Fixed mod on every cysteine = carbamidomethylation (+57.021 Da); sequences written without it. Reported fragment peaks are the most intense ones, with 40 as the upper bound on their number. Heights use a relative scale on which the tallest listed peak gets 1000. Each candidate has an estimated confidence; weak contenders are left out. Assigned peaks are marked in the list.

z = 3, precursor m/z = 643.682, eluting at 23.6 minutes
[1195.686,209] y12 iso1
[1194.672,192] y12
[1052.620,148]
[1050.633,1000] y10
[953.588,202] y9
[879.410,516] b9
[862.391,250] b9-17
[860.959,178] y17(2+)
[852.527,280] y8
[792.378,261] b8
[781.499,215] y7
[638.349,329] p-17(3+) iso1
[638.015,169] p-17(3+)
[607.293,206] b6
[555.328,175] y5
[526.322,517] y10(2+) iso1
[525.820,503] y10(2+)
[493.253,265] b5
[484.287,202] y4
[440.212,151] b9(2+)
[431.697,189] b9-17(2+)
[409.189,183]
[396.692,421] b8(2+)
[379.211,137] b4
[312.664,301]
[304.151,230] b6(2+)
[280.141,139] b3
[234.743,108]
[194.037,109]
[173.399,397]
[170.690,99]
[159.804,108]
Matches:
- HAAVNNQGSPTAILAHTVK - 99%
Mods: none; Elemental formula: C83H137N27O26; Monoisotopic mass: 1928.0228 Da; Share of listed intensity explained: 83%; Organism: Ferrimicrobium acidiphilum; Observed mass: 1928.024 Da; Termini: one end was not made by the enzyme

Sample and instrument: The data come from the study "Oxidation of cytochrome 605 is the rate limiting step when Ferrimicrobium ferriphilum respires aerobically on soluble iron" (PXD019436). Organism of origin: Ferrimicrobium acidiphilum DSM 19497. Sample conditions: run type: fraction series; strain: DSM 19497; material: cells; fraction: basic reverse phase fraction 10. The proteins were cleaved with trypsin. The spectra come from Orbitrap Fusion, and fragmentation was by HCD.